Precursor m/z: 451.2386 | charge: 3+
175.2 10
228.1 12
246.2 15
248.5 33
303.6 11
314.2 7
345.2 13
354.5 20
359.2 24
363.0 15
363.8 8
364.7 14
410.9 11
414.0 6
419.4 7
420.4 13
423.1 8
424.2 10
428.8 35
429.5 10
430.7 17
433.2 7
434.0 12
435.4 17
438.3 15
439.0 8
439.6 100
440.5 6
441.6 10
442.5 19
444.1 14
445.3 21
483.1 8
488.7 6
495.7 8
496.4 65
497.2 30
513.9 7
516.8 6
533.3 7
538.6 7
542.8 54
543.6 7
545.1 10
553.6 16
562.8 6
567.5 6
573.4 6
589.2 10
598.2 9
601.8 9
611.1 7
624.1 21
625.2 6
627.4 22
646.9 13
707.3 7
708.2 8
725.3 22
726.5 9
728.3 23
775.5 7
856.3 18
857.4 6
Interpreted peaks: y1 +R at 175.2; y2 +A at 246.2; y3 +I at 359.2; y4 +H at 496.4; y5 +M at 627.4; y5^2+ at 314.2; y6 +T at 728.3; y6^2+ at 364.7; y10^2+ at 562.8; y11^2+ +A at 598.2; b2 +RA at 228.1; b6 at 624.1; b7 +T at 725.3; b7^2+ at 363.0; b7-H2O at 707.3; b5^2+ or y4^2+ at 248.5; y7^2+ or b8^2+ at 428.8; b11^2+ or y11-H2O^2+ at 589.2; b8 or y7 at 856.3; p-H2O^3+ at 445.3; b6 isotope at 625.2; b7 isotope at 726.5
Assignment: RAPNGQTMHIAR
Confidence: confident
PTMs: none
Precursor mass error: +0.1 ppm
Order taken from the database: P3-Q6

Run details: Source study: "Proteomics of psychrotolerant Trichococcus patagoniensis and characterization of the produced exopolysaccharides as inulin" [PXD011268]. Organism(s): Trichococcus patagoniensis. The sample: strain: DSM 18806T; material: cells; treatment: growth at 30 °C; extract: French press lysate, in-gel tryptic digest; fraction: gel slice a. The enzyme used for digestion was trypsin. Fragmentation: CID; instrument: LTQ Orbitrap. Fragments were measured at unit resolution, so match them within 0.5 m/z.